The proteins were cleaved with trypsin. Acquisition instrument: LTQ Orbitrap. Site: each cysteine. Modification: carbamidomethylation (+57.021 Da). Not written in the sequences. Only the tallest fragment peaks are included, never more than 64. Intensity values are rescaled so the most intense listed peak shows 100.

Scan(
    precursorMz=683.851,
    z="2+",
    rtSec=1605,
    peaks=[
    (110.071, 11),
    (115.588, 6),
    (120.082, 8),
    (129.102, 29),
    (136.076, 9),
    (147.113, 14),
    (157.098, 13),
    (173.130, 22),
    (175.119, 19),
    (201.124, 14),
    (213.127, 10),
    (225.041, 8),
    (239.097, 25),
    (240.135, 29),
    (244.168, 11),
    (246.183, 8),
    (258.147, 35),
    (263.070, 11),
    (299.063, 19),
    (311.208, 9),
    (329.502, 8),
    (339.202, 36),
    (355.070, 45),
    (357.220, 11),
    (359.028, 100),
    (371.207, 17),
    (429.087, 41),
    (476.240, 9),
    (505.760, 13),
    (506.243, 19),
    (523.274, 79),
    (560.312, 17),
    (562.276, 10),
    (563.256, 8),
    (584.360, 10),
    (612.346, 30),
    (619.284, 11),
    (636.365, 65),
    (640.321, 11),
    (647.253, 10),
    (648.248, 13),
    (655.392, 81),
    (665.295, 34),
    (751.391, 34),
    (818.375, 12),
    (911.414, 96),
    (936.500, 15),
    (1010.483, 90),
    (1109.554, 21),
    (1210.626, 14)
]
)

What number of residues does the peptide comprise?
Residue count: 12.

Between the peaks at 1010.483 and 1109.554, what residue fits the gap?
Here the gap is 99.071, a match for valine (V) with its residue mass of 99.068.

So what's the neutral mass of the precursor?
1365.687 Da = 2 × (m/z − 1.00728).

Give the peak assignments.
175.12 -> y1+ +R, 523.27 -> y4+ +PHN, 636.37 -> y5+ +L, 751.39 -> y6+ +D, 911.41 -> y7+ +C, 1010.48 -> y8+ +V, 1109.55 -> y9+ +V, 157.10 -> b2+ +GV, 258.15 -> b3+ +T, 506.24 -> y4-NH3+, 240.14 -> b3-H2O+, 339.20 -> b4-H2O+, 129.10 -> a2+, 173.13 -> internal VT-CO, 201.12 -> internal VT, 110.07 -> imm(H)

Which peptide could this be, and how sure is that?
GVTVVCDLPHNR - 99%